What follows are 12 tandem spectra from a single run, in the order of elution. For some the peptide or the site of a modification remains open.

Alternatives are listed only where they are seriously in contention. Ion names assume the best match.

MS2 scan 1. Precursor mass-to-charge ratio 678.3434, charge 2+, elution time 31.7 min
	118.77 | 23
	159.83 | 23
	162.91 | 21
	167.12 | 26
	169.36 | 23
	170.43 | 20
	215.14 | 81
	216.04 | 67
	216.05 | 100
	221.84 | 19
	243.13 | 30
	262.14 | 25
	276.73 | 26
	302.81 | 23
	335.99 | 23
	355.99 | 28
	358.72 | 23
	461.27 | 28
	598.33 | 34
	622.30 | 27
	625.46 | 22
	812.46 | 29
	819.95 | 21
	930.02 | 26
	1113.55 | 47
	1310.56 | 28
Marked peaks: 262.14 -> y2 +DK | 461.27 -> y4 +AK | 598.33 -> y5 +H | 812.46 -> y7 +TI | 1113.55 -> y10 +DGE | 243.13 -> b2 +LE | 215.14 -> a2
Best candidate: LEDGETIHAKDK
Confidence: high
Not ruled out: nothing close
Formula: C57H94N16O22
Calculated monoisotopic mass: 1354.6729 Da
Bonds covered: 5 of 11

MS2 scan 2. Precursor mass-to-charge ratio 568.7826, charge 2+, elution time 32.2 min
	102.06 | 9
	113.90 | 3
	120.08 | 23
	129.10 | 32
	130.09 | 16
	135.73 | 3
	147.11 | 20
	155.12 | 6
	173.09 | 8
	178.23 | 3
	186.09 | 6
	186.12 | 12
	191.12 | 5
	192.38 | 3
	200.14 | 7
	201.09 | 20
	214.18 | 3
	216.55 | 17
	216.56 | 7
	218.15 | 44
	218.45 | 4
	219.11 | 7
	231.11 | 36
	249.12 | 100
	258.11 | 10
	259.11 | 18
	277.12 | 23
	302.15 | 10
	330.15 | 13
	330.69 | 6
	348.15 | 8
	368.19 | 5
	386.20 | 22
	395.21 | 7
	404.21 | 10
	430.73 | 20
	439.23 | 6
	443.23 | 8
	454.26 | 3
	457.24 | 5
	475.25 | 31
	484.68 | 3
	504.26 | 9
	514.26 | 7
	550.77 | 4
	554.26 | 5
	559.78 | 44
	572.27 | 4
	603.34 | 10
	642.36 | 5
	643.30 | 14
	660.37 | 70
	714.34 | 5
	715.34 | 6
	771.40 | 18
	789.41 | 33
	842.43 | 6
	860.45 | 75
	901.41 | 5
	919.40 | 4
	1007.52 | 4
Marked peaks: 147.11 -> y1 +K | 218.15 -> y2 +A | 404.21 -> y4 +GE | 475.25 -> y5 +A | 603.34 -> y6 +K | 660.37 -> y7 +G | 330.69 -> y7++ | 789.41 -> y8 +E | 395.21 -> y8++ | 860.45 -> y9 +A | 430.73 -> y9++ | 1007.52 -> y10 +F | 504.26 -> y10++ | 277.12 -> b2 +EF | 348.15 -> b3 +A | 129.10 -> y1-H2O | 130.09 -> y1-NH3 | 200.14 -> y2-H2O | 386.20 -> y4-H2O | 457.24 -> y5-H2O | 642.36 -> y7-H2O | 771.40 -> y8-H2O | 842.43 -> y9-H2O | 259.11 -> b2-H2O | 330.15 -> b3-H2O | 715.34 -> b7-H2O | 901.41 -> b9-H2O | 102.06 -> a1 | 249.12 -> a2 | 559.78 -> prec-H2O++ | 173.09 -> int AE-CO | 186.12 -> int GK | 191.12 -> int FA-CO | 201.09 -> int AE | 219.11 -> int FA | 258.11 -> int AEG | 120.08 -> imm F
Best candidate: EFAEGKAGEAK
Confidence: very high
Not ruled out: nothing close
Formula: C49H77N13O18
Calculated monoisotopic mass: 1135.5510 Da
Bonds covered: 9 of 10

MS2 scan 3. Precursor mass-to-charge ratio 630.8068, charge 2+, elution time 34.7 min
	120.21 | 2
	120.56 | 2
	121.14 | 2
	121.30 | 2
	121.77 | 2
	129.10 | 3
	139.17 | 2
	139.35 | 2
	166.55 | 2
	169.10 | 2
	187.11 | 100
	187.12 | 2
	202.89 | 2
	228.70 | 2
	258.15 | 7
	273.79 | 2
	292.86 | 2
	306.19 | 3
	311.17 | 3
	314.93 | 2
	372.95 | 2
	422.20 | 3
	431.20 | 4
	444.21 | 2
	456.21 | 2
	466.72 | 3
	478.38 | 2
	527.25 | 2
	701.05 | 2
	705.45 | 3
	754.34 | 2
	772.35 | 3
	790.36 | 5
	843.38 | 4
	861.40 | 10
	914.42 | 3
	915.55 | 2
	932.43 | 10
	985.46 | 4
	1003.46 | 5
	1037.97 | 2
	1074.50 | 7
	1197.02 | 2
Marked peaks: 187.11 -> y2 +AP | 258.15 -> y3 +A | 790.36 -> b8 | 861.40 -> b9 +A | 431.20 -> b9++ | 932.43 -> b10 +A | 466.72 -> b10++ | 1003.46 -> b11 +A | 1074.50 -> b12 +A | 169.10 -> y2-H2O | 311.17 -> b3-H2O | 527.25 -> b5-H2O | 772.35 -> b8-H2O | 843.38 -> b9-H2O | 422.20 -> b9-H2O++ | 914.42 -> b10-H2O | 985.46 -> b11-H2O
Best candidate: AEKTDSSAAAAAAP
Confidence: moderate
Not ruled out: nothing close

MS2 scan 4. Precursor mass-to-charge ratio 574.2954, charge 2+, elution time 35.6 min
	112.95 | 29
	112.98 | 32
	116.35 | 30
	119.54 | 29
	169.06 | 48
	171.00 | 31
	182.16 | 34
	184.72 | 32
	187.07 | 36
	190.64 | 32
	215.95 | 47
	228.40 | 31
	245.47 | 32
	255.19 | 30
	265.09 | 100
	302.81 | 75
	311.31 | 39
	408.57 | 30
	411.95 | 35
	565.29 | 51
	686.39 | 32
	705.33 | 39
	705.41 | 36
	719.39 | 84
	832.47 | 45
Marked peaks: 719.39 -> y6 | 832.47 -> y7 +I | 187.07 -> b2 +EG | 169.06 -> b2-H2O | 565.29 -> prec-H2O++
Best candidate: EGEISEKVEK
Confidence: moderate
Not ruled out: nothing close

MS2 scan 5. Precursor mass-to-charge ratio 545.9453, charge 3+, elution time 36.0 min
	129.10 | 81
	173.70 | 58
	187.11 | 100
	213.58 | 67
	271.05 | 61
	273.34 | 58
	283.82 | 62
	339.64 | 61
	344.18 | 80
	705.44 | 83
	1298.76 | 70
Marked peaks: none made
Best candidate: no confident match

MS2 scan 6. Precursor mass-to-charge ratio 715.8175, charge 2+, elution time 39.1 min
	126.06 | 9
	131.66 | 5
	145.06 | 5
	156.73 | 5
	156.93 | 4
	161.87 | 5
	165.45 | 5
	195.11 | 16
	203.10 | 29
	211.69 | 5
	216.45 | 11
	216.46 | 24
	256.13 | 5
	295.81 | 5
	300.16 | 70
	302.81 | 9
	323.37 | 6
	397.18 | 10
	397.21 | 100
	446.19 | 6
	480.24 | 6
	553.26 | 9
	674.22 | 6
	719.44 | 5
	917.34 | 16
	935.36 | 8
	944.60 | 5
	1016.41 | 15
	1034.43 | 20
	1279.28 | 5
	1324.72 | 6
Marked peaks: 203.10 -> y2 +PS | 300.16 -> y3 +P | 397.21 -> y4 +P | 446.19 -> b4 | 935.36 -> b9 | 1034.43 -> b10 +V | 917.34 -> b9-H2O | 1016.41 -> b10-H2O | 195.11 -> int PP
Best candidate: DKSDSDDATVPPPS
Confidence: high
Not ruled out: nothing close
Formula: C58H91N15O27
Calculated monoisotopic mass: 1429.6209 Da
Bonds covered: 5 of 13
Protein: At3g63160 (OEP6, Q9M1X3)

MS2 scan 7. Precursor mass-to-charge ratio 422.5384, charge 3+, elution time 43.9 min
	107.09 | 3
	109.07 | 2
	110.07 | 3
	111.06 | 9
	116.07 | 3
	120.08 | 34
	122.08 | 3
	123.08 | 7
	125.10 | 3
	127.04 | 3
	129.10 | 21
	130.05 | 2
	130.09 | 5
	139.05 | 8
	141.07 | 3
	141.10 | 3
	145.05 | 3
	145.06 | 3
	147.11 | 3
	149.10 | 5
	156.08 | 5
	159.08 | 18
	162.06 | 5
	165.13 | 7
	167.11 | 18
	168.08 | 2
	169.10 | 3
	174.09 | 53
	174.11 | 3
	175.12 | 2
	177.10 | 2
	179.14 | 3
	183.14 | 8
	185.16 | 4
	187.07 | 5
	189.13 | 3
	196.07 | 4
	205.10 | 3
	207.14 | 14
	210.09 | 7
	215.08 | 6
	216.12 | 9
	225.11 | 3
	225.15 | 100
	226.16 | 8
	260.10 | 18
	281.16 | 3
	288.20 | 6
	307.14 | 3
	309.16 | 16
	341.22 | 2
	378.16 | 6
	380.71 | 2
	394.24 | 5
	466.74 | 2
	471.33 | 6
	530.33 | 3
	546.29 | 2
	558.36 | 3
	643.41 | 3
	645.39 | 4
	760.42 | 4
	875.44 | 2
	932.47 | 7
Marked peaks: 147.11 -> y1 +K | 471.33 -> y4 +PKV | 558.36 -> y5 +S | 645.39 -> y6 +S | 760.42 -> y7 +D | 380.71 -> y7++ | 875.44 -> y8 +D | 932.47 -> y9 +G | 466.74 -> y9++ | 187.07 -> b2 +DA | 129.10 -> y1-H2O | 130.09 -> y1-NH3 | 159.08 -> a2 | 120.08 -> imm F
Best candidate: DAFGDDSSPKVK
Confidence: very high
Not ruled out: nothing close
Formula: C54H84N14O21
Calculated monoisotopic mass: 1264.5935 Da
Bonds covered: 8 of 11

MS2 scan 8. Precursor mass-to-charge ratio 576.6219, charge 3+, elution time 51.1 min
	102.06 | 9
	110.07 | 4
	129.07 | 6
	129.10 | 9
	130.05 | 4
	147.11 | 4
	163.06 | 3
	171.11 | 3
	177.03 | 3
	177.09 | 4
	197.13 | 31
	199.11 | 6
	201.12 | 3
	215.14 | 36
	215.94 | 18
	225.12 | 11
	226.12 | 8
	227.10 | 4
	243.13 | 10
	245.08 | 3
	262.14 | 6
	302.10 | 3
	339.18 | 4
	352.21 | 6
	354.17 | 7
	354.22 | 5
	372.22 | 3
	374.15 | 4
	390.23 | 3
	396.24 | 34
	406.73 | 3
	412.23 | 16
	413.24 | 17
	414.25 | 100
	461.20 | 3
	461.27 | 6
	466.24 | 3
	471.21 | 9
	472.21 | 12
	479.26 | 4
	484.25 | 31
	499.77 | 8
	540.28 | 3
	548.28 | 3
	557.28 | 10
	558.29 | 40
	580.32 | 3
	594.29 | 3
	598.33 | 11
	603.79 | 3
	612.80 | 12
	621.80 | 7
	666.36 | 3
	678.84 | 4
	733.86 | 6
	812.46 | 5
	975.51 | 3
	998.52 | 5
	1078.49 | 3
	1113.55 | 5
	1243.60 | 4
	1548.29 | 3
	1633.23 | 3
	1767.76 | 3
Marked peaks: 147.11 -> y1 +K | 262.14 -> y2 +D | 390.23 -> y3 +K | 461.27 -> y4 +A | 598.33 -> y5 +H | 812.46 -> y7 +TI | 406.73 -> y7++ | 998.52 -> y9 +GE | 499.77 -> y9++ | 1113.55 -> y10 +D | 557.28 -> y10++ | 621.80 -> y11++ +E | 243.13 -> b2 +EI | 129.10 -> y1-H2O | 372.22 -> y3-H2O | 580.32 -> y5-H2O | 548.28 -> y10-H2O++ | 612.80 -> y11-H2O++ | 733.86 -> y13-H2O++ | 225.12 -> b2-H2O | 354.17 -> b3-H2O | 102.06 -> a1 | 215.14 -> a2 | 302.10 -> int EDG | 110.07 -> imm H
Best candidate: EIELEDGETIHAKDK selected as M+1
Confidence: very high
Not ruled out: nothing close
Formula: C73H119N19O29
Calculated monoisotopic mass: 1725.8421 Da
Bonds covered: 10 of 14

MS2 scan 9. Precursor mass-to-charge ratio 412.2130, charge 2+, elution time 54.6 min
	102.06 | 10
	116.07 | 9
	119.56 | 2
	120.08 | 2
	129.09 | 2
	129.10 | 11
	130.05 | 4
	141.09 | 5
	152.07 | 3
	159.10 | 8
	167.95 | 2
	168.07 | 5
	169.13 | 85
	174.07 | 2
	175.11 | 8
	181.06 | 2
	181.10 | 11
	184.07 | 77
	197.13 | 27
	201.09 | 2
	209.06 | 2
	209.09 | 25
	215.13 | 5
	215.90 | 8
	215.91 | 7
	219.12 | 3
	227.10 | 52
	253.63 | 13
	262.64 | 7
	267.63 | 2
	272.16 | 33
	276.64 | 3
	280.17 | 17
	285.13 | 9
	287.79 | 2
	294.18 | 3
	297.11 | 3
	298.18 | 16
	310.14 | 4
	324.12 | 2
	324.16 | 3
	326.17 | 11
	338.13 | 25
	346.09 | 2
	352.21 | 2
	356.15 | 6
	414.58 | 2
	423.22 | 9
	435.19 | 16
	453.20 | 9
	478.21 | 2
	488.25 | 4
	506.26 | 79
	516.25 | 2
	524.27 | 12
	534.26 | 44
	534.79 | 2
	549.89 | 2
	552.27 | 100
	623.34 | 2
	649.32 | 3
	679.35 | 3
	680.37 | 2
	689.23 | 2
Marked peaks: 175.11 -> y2 +VG | 272.16 -> y3 +P | 227.10 -> b2 +EP | 356.15 -> b3 +E | 453.20 -> b4 +P | 552.27 -> b5 +V | 649.32 -> b6 +P | 209.09 -> b2-H2O | 338.13 -> b3-H2O | 435.19 -> b4-H2O | 534.26 -> b5-H2O | 102.06 -> a1 | 524.27 -> a5 | 294.18 -> int PVP | 324.16 -> int PEP | 326.17 -> int EPV | 423.22 -> int PEPV
Best candidate: EPEPVPVG
Confidence: very high
Not ruled out: nothing close
Formula: C37H58N8O13
Calculated monoisotopic mass: 822.4123 Da
Bonds covered: 5 of 7
Protein: Chaperonin 60 subunit beta 1, chloroplastic (CPN60B1, P21240)

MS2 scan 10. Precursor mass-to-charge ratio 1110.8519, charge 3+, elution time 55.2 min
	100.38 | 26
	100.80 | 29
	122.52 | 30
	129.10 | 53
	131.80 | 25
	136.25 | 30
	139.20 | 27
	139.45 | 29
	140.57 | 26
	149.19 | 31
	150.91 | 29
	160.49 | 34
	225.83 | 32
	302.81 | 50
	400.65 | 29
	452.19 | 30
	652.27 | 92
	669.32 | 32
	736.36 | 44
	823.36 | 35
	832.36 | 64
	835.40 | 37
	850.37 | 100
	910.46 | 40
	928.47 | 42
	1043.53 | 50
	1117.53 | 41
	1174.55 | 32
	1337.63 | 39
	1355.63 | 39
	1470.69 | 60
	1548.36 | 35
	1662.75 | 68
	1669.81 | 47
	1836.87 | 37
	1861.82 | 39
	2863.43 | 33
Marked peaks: 1043.53 -> y11 | 1470.69 -> y16 | 652.27 -> b6 | 850.37 -> b8 +PT | 1117.53 -> b11 +PGL | 1174.55 -> b12 +G | 1662.75 -> b18 | 928.47 -> y10-H2O | 1355.63 -> y15-H2O | 1836.87 -> y20-H2O | 832.36 -> b8-H2O | 823.36 -> b18-NH3++ | 452.19 -> int EGHQ
Best candidate: AEGHQEPTPGLGGGSTDAPTPSGDAPAATTTDAKAP
Confidence: low
Not ruled out: nothing close

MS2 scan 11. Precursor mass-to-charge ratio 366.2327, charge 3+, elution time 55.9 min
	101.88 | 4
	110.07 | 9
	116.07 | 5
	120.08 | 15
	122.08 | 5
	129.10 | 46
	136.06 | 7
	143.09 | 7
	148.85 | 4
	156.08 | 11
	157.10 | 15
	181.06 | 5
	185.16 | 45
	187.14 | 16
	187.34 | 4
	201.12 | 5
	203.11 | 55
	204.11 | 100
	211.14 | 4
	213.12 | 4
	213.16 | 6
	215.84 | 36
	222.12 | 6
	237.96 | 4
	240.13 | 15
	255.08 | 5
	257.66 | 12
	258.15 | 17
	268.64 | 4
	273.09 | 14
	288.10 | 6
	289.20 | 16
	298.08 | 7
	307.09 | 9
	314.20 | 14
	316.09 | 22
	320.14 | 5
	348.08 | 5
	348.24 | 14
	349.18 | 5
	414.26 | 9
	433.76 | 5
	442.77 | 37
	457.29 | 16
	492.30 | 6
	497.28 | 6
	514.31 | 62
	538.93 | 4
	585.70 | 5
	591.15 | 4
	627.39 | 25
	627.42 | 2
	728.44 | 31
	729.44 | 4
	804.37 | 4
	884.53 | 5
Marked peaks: 457.29 -> y4 | 514.31 -> y5 +G | 257.66 -> y5++ | 627.39 -> y6 +L | 314.20 -> y6++ | 728.44 -> y7 +T | 414.26 -> y8++ +V | 884.53 -> y9 +G | 442.77 -> y9++ | 492.30 -> y10++ +V | 213.16 -> b2 +LV | 497.28 -> y5-NH3 | 433.76 -> y9-H2O++ | 185.16 -> a2 | 240.13 -> int GVT-H2O | 258.15 -> int GVT
Best candidate: LVGVTLGPKGR
Confidence: very high
Not ruled out: nothing close
Formula: C49H89N15O13
Calculated monoisotopic mass: 1095.6764 Da
Bonds covered: 7 of 10

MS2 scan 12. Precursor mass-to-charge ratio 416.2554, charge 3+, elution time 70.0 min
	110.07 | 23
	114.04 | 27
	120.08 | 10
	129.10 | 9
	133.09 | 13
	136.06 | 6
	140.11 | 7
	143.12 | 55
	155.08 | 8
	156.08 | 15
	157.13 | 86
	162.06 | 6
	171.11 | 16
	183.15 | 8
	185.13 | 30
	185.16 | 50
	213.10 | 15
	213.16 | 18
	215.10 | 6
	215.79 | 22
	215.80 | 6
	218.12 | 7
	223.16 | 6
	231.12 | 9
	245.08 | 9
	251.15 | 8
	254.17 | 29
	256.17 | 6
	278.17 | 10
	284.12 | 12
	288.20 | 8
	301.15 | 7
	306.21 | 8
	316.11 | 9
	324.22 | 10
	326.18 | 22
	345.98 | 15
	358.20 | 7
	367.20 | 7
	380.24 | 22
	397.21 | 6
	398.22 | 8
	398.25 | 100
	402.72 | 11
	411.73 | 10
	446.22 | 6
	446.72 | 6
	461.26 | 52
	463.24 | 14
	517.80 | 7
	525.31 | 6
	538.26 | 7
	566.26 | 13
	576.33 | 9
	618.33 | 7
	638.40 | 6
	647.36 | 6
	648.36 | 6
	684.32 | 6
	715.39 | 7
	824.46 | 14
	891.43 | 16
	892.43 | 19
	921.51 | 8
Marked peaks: 326.18 -> y3 +HAV | 525.31 -> y5 +AK | 638.40 -> y6 +L | 824.46 -> y8 +GE | 921.51 -> y9 +P | 461.26 -> y9++ | 517.80 -> y10++ +L | 213.16 -> b2 +LV | 171.11 -> y2-H2O | 185.16 -> a2 | 284.12 -> int PGE | 397.21 -> int LPGE | 110.07 -> imm H
Best candidate: LVLPGELAKHAV
Confidence: very high
Not ruled out: nothing close
Formula: C58H99N15O15
Calculated monoisotopic mass: 1245.7445 Da
Bonds covered: 6 of 11

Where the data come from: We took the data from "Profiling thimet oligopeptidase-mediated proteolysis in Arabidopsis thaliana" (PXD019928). This one is from Arabidopsis thaliana. Conditions of this sample: strain: Col-0; material: leaf (rosette); time: 6 weeks; extract: TCA/acetone extract, SCX peptide enrichment. Peptides were generated by digestion with trypsin. Data acquired on Q Exactive HF-X.